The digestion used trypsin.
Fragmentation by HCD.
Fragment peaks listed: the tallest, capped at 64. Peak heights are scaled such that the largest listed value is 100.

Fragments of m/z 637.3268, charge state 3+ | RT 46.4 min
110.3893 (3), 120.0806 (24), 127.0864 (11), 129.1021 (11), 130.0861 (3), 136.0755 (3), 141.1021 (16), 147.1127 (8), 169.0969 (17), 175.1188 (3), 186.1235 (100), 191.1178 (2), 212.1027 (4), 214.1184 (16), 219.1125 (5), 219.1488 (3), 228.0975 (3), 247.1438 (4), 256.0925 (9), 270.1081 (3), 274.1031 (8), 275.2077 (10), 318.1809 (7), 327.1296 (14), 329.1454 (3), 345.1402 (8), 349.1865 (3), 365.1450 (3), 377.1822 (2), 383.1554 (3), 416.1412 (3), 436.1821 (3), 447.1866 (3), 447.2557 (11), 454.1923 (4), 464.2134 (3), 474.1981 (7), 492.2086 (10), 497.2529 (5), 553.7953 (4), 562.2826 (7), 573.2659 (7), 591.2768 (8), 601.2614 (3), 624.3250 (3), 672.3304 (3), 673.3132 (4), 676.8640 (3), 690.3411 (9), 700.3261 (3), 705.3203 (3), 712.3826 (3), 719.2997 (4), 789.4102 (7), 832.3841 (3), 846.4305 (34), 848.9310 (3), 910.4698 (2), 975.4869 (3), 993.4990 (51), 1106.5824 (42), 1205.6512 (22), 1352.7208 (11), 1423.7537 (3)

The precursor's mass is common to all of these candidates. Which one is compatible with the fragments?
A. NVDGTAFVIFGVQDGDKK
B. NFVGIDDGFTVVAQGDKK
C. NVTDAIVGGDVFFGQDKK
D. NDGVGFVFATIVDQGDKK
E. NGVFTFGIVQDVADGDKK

The answer is NVDGTAFVIFGVQDGDKK, option A. b and y ions matched in the spectrum: 20 for A, 4 for B, 4 for C, 5 for D and 5 for E.

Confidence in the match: near certain
Peak labels:
147.1127 → y1
275.2077 → y2
447.2557 → y4
562.2826 → y5
690.3411 → y6
789.4102 → y7
846.4305 → y8
993.4990 → y9
497.2529 → y9^2
1106.5824 → y10
553.7953 → y10^2
1205.6512 → y11
1352.7208 → y12
676.8640 → y12^2
1423.7537 → y13
712.3826 → y13^2
848.9310 → y16^2
214.1184 → b2
329.1454 → b3
705.3203 → b7
129.1021 → y1-H2O
130.0861 → y1-NH3
672.3304 → y6-H2O
673.3132 → y6-NH3
975.4869 → y9-H2O
186.1235 → a2
191.1178 → internal AF-CO
219.1125 → internal AF
219.1488 → internal FV-CO
247.1438 → internal FV
256.0925 → internal DGT-H2O
274.1031 → internal DGT
318.1809 → internal AFV
345.1402 → internal DGTA
377.1822 → internal GTAF
416.1412 → internal QDGD
120.0806 → imm(F)